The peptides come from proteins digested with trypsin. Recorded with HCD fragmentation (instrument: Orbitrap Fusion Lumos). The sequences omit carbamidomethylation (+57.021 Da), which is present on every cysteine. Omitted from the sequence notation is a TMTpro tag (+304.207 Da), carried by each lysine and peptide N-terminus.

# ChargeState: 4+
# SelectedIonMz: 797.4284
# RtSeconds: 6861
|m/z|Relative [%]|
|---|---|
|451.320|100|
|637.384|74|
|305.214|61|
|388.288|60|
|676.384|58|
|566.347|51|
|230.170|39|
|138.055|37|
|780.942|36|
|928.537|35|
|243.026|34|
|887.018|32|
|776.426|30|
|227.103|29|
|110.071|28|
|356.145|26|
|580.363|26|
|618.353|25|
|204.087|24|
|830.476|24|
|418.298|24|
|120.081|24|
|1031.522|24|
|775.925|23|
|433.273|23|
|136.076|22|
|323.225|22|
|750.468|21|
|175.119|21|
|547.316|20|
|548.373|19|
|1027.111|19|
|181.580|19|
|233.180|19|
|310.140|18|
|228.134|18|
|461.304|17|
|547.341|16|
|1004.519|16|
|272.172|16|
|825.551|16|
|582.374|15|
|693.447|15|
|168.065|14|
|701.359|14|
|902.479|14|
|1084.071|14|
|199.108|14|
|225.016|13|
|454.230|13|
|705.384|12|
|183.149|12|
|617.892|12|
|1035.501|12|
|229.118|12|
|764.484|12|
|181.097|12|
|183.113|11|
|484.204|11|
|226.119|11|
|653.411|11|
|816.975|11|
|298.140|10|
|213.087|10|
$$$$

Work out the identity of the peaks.
305.214 is intact tag, 356.145 is EEP internal, 418.298 is b1, 451.320 is y1, 484.204 is PEEQ internal, 547.341 is b2, 566.347 is y2, 637.384 is y3, 676.384 is b3, 750.468 is y4, 780.942 is b8^2+, 830.476 is b9^2+, 887.018 is b10^2+, 902.479 is b5, 928.537 is b11-H3PO4^2+, 1031.522 is b6

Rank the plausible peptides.
LEEPEEPKVLT[Phospho]PEEQLADK, 99%

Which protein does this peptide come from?
Eukaryotic translation initiation factor 3 subunit J (EIF3J, O75822), residues 99 to 117.

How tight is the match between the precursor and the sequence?
With a calculated m/z of 797.4305, the error comes to -2.7 ppm.

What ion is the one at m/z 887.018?
The peak at m/z 887.018 belongs to b10^2+, i.e. the first 10 residues (LEEPEEPKVL), charge 2+.